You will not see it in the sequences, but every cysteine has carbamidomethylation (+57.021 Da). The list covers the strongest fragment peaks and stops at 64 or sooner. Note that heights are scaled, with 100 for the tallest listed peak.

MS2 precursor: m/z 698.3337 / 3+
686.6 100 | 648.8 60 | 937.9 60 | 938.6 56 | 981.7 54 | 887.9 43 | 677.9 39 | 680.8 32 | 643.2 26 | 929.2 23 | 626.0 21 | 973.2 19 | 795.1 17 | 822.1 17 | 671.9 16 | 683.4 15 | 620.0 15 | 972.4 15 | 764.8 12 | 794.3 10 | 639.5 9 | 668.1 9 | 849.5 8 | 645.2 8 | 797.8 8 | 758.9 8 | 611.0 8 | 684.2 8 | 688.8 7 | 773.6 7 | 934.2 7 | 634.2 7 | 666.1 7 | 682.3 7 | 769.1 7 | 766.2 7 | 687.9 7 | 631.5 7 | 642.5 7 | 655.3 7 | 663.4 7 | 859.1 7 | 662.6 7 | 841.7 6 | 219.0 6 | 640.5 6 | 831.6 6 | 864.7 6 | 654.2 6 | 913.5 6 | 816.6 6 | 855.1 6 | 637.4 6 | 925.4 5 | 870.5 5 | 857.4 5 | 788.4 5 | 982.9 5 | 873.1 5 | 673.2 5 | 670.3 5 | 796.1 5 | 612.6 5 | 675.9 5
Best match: no confident match
Observed mass: 2091.979 Da

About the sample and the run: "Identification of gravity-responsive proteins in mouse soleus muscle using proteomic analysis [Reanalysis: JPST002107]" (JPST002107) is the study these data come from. Organism(s): Mus musculus. Soleus muscle proteins, apparently split into soluble and insoluble fractions, tryptic digestion, LC-MS/MS data-dependent acquisition on LTQ Orbitrap Elite; Mascot search against UniProt, 1% FDR; label-free quantification in Progenesis. Digestion of the proteins employed trypsin. The data come from LTQ Orbitrap Elite. Low-resolution MS/MS; allow 0.5 m/z on fragment masses.